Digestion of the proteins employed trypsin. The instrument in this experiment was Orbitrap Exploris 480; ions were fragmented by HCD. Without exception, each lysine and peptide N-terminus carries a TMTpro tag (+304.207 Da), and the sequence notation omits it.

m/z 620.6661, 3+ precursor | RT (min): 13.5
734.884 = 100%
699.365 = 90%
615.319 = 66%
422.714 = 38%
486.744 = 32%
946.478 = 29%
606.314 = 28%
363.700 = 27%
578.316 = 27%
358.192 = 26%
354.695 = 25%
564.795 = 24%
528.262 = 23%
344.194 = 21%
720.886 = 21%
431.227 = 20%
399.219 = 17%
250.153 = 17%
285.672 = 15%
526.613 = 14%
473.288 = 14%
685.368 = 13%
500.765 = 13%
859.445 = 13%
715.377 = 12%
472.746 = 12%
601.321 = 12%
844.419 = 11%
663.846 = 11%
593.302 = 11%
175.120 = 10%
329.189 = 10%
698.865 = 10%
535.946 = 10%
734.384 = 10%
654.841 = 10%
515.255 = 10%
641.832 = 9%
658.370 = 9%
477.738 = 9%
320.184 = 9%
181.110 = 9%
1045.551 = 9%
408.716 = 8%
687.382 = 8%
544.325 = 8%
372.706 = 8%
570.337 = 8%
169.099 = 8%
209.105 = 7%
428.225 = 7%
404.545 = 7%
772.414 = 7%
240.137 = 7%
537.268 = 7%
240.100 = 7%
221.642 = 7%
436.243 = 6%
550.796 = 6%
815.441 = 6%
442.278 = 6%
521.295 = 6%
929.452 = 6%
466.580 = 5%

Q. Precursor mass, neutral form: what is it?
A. 1858.976 Da, calculated as (m/z − 1.00728) × 3.

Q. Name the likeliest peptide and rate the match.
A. HGASSAVSSNNAGAAVR (confidence 99%)

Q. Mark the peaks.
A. 946.478 y10 | 363.700 b5-H2O 2+ | 399.219 b6-H2O 2+ | 250.153 b2 2+ | 285.672 b3 2+ | 473.288 y5 | 859.445 y9 | 593.302 b10-NH3 2+ | 175.120 y1 | 329.189 b4 2+ | 658.370 y7 | 320.184 b4-H2O 2+ | 1045.551 y11 | 544.325 y6 | 372.706 b5 2+ | 570.337 b3 | 772.414 y8 | 221.642 b1 2+ | 815.441 b6 | 442.278 b1 | 929.452 y10-NH3